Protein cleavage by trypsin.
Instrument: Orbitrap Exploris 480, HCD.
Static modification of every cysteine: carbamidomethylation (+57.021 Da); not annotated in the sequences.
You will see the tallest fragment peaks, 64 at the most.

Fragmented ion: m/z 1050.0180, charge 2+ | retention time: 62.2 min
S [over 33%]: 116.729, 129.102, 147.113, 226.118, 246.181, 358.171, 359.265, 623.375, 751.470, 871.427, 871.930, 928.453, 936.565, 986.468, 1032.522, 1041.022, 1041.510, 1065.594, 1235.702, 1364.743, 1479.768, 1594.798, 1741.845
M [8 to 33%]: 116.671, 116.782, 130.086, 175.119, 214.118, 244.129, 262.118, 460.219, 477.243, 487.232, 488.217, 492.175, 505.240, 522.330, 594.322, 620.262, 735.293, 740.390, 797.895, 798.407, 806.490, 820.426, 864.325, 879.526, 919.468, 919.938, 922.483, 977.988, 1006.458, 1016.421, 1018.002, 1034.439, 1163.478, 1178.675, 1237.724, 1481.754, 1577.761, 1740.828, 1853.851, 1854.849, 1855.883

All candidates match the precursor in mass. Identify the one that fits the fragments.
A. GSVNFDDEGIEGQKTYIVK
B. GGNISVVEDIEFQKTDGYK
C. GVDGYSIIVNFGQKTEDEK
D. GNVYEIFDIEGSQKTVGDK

A fits best. The b and y ions that match come to 29 for A, 2 for B, 1 for C and 2 for D.

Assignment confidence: firm, 99%
Peaks accounted for: 1041.510 -> precursor-NH3++ | 246.181 -> y2 | 1235.702 -> y11 | 1065.594 -> y9 | 1594.798 -> y14 | 147.113 -> y1 | 928.453 -> y16++ | 226.118 -> b3-H2O | 1479.768 -> y13 | 1364.743 -> y12 | 871.930 -> y15++ isotope | 358.171 -> b4 | 1741.845 -> y15 | 1041.022 -> precursor-H2O++ | 129.102 -> y1-H2O | 623.375 -> y5 | 751.470 -> y6 | 871.427 -> y15++ | 359.265 -> y3 | 522.330 -> y4 | 505.240 -> b5 | 214.118 -> internal-VN | 1178.675 -> y10 | 1854.849 -> b17 isotope | 130.086 -> y1-NH3 | 1855.883 -> y16 | 620.262 -> b6 | 977.988 -> y17++ | 488.217 -> b5-NH3 | 1034.439 -> b10 | 262.118 -> internal-NF | 735.293 -> b7 | 1853.851 -> b17 | 864.325 -> b8 | 1577.761 -> y14-NH3 | 740.390 -> y13++ | 477.243 -> a5 | 797.895 -> y14++ | 244.129 -> b3 | 492.175 -> internal-NFDD | 1163.478 -> b11 | 487.232 -> b5-H2O | 1016.421 -> b10-H2O | 919.938 -> y16-NH3++ | 879.526 -> y7